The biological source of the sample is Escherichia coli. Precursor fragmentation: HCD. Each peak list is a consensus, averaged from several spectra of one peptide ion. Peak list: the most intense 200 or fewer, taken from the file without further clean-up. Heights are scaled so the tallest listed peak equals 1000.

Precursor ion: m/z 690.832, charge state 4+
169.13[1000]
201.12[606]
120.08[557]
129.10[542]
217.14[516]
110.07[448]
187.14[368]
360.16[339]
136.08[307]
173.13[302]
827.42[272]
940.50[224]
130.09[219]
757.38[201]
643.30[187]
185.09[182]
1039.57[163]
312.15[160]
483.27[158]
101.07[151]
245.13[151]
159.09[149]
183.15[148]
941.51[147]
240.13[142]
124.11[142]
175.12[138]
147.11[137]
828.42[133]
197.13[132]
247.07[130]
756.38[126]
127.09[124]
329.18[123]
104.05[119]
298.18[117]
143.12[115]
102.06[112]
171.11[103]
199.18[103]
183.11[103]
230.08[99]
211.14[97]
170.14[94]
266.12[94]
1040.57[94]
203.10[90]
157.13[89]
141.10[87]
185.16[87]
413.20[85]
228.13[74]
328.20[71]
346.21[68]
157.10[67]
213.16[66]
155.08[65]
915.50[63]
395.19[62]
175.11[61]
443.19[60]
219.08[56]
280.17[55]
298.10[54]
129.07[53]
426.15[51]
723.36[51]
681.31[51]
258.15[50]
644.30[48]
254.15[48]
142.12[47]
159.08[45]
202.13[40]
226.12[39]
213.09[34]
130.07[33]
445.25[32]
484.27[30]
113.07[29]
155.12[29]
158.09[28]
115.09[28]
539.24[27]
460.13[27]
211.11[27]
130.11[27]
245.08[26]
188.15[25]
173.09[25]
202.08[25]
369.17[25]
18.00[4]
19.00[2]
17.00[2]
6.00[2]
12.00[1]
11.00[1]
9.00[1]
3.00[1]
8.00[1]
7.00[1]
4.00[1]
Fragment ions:
| m/z | ion |
|---|---|
| 101.07 | immonium Q |
| 102.06 | immonium E |
| 104.05 | immonium M |
| 110.07 | immonium H |
| 129.10 | y1-H2O |
| 130.09 | y1-NH3 |
| 130.11 | y1-H2O isotope |
| 147.11 | y1 |
| 201.12 | y2-NH3 |
| 202.13 | y2-NH3 isotope |
| 217.14 | a2 |
| 245.13 | b2 |
| 328.20 | y3-H2O |
| 329.18 | y3-NH3 |
| 346.21 | y3 |
| 360.16 | b3 |
| 426.15 | int(C[+57.0215]HQ) |
| 483.27 | y4 |
| 484.27 | y4 isotope |
| 539.24 | int(LC[+57.0215]HQ) |
| 643.30 | y5 |
| 644.30 | y5 isotope |
| 756.38 | y6 |
| 827.42 | y7 |
| 828.42 | y7 isotope |
| 940.50 | y8 |
| 941.51 | y8 isotope |
| 1039.57 | y9 |
| 1040.57 | y9 isotope |
Best candidate: LMDLTTLN[+0.9840]DDDTDEKVIALC[+57.0215]HQAK [highly likely, 90%]
Mods: deamidation on N8 and carbamidomethylation on C20
Molecular formula: C115H190N30O44S2
Protein's organism: Escherichia coli